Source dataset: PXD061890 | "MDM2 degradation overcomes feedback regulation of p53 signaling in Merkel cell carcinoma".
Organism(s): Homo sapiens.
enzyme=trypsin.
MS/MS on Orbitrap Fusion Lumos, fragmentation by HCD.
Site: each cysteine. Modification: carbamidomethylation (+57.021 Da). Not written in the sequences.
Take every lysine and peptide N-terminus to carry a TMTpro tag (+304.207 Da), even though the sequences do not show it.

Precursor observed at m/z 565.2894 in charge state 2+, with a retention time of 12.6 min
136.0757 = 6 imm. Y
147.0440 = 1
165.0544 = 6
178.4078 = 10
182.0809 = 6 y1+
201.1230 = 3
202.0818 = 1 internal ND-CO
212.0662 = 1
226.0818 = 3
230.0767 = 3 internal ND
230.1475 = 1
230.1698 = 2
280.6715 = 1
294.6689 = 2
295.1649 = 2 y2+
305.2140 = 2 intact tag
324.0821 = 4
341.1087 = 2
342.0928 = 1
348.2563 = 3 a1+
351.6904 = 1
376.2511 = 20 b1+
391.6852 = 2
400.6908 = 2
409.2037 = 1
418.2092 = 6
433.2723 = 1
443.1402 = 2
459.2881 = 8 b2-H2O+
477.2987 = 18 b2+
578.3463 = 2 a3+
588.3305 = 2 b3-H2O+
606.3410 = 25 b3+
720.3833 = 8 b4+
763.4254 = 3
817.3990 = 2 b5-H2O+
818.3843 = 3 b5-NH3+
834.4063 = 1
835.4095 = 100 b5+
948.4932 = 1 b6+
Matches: {"ATENDIY": "secure"}
Mods: only the fixed ones
Formula: C43[13C]7H77N9[15N]2O18
Theoretical neutral mass: 1128.5624 Da
Backbone bonds with an ion: 6 of 6
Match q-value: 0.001
Stretches of unproven order: none